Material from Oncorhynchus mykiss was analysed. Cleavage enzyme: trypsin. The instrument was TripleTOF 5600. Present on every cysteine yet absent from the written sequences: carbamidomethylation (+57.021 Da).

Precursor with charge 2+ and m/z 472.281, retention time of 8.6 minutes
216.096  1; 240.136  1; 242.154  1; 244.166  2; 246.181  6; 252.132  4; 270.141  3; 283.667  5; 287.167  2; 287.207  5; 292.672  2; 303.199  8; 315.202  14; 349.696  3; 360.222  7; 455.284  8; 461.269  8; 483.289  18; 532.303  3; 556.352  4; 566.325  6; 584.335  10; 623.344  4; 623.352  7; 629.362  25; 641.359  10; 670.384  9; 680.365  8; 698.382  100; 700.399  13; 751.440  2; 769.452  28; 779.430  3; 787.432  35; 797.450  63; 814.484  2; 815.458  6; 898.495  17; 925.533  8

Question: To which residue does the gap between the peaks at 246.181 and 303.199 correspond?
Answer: That is a gap of 57.018, so it matches glycine (G) (residue mass 57.021).

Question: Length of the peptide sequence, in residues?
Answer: Residues: 10.

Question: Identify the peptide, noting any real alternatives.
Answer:
1. KSAPSIGGVK | 99%

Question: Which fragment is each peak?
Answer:
| m/z | ion |
|---|---|
| 246.181 | y2+ |
| 270.141 | b3-NH3+ |
| 283.667 | b6-H2O++ |
| 287.167 | b3+ |
| 292.672 | b6++ |
| 303.199 | y3+ |
| 349.696 | b8++ |
| 360.222 | y4+ |
| 566.325 | b6-H2O+ |
| 584.335 | b6+ |
| 623.352 | b7-H2O+ |
| 641.359 | b7+ |
| 670.384 | a8+ |
| 680.365 | b8-H2O+ |
| 698.382 | b8+ |
| 769.452 | a9+ |
| 779.430 | b9-H2O+ |
| 797.450 | b9+ |
| 815.458 | y9+ |

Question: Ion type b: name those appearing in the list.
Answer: b3, b6, b7, b8 and b9.

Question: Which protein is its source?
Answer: Core Histone H2A/H2B/H3 domain-containing protein (GSONMT00058616001, A0A060WQS0), residues 28 to 37 (other genes whose proteins hold it: 1).

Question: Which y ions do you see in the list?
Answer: y2, y3, y4 and y9.

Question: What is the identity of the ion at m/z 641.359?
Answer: The identity of the m/z 641.359 peak is b7+: the first 7 residues (KSAPSIG), charge 1+.